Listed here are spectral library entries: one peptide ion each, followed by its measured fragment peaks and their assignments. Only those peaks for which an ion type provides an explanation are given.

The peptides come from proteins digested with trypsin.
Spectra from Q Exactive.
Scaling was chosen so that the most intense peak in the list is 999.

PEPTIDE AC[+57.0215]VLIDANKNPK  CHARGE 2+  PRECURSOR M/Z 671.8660
147.113[205] [y1]
204.080[124] [a2]
226.156[107] [y2-H2O]
232.075[860] [b2]
244.166[224] [y2]
331.144[782] [b3]
341.183[131] [y3-NH3]
358.209[229] [y3]
414.199[162] [IDAN internal]
428.227[173] [ANKN internal]
444.229[125] [b4]
600.351[71] [y5]
786.410[788] [y7]
899.498[999] [y8]
1012.579[904] [y9]
1111.648[444] [y10]
Conf.: near certain

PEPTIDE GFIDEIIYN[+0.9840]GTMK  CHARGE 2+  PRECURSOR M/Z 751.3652
102.055[71] [imm(E)]
120.081[999] [imm(F)]
129.102[276] [y1-H2O]
130.086[106] [y1-NH3]
136.075[308] [imm(Y)]
147.112[263] [y1]
177.102[872] [a2]
199.179[59] [II-CO internal]
201.122[124] [ID-CO internal]
205.096[393] [b2]
227.174[81] [II internal]
229.118[223] [ID internal]
245.076[291] [DE internal]
256.092[117] [N[+0.9840]GT-H2O internal]
274.102[77] [N[+0.9840]GT internal]
278.151[107] [y2]
318.181[51] [b3]
358.159[379] [IDE internal]
379.200[56] [y3]
418.211[97] [y4-H2O]
436.221[398] [y4]
471.241[52] [IDEI internal]
551.252[712] [y5]
714.308[662] [y6]
827.389[194] [y7]
940.471[80] [y8]
1184.548[117] [y10]
Conf.: near certain